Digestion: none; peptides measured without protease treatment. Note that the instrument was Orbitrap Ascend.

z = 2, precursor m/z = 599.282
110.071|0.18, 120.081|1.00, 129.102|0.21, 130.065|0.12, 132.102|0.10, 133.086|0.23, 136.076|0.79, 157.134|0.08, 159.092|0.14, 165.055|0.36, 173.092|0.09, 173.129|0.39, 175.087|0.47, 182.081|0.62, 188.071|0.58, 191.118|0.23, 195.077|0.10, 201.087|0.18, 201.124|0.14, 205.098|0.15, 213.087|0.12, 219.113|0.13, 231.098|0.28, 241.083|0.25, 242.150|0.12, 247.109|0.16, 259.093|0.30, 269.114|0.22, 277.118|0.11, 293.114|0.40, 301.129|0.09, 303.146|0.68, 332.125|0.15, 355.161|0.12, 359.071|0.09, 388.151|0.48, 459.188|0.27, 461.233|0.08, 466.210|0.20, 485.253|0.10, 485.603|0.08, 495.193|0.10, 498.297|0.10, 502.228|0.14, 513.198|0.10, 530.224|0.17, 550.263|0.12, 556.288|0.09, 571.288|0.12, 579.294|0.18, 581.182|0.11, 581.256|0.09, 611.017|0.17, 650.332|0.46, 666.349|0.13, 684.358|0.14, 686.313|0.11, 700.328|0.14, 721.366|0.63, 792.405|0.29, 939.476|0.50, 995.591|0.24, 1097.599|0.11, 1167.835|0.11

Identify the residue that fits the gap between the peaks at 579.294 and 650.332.
A residue mass of 71.037, that of alanine (A), matches the observed gap of 71.038.

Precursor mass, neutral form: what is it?
Take the m/z, subtract 1.00728, multiply what remains by 2, and you get 1196.549 Da.

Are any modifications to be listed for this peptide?
Negative.

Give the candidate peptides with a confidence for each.
EEFAAALYHF [99%]

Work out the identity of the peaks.
mz,ion
110.071,H immonium
120.081,F immonium
136.076,Y immonium
191.118,internal-FA-CO
219.113,internal-FA
231.098,a2
241.083,b2-H2O
259.093,b2
277.118,internal-EF
301.129,internal-YH
303.146,y2
388.151,b3-H2O
459.188,b4-H2O
466.210,y3
485.253,internal-ALYH
530.224,b5-H2O
579.294,y4
650.332,y5
721.366,y6
792.405,y7
939.476,y8